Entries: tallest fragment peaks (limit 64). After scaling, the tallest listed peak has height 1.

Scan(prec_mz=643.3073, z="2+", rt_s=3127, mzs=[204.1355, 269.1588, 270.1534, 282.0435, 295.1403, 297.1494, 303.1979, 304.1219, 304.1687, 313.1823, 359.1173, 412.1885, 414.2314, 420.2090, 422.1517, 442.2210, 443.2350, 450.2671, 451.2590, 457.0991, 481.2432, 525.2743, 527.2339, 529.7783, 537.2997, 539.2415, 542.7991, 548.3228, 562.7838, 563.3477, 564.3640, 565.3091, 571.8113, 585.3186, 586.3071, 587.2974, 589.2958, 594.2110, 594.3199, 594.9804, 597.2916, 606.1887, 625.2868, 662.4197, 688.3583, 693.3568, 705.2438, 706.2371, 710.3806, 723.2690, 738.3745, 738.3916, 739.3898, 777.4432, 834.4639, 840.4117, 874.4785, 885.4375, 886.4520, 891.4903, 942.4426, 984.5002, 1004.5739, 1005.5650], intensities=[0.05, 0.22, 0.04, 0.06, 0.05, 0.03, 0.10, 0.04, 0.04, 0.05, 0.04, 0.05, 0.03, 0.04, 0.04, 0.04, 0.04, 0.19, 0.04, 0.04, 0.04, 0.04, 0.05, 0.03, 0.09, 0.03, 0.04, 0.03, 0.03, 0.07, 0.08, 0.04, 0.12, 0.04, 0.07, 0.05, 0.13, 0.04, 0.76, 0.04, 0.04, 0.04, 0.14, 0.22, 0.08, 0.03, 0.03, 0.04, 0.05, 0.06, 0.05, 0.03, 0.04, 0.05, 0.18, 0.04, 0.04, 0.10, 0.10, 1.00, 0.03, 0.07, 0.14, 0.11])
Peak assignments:
  204.14 y2 +GK
  303.20 y3 +V
  450.27 y4 +F
  563.35 y5 +L
  662.42 y6 +V
  777.44 y7 +D
  834.46 y8 +G
  891.49 y9 +G
  1004.57 y10 +L
  282.04 b2 +NS(ph)
  723.27 b7
  874.48 y9-NH3
  537.30 y11-H3PO4 2+
  297.15 b3-H3PO4
  606.19 b6-H2O
  625.29 b7-H3PO4
  705.24 b7-H2O
  706.24 b7-NH3
  738.37 b8-H3PO4
  885.44 b9-H3PO4
  984.50 b10-H3PO4
  594.32 p-H3PO4 2+
Suggested sequence: NS(ph)LGGDVLFVGK (0.99)
Modified residues: phosphorylation on S2
Chemical formula: C54H89N14O20P
Calculated monoisotopic mass: 1284.6115 Da
Precursor mass error: -8.9 ppm
Share of listed intensity explained: 61%
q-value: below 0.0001
Source protein: 5'-3' exoribonuclease 2 (XRN2, Q9H0D6)
Precursor neutral mass: 1284.600 Da

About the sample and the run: The sample under study is from Homo sapiens. Proteolysis: trypsin. Source instrument: autoflex.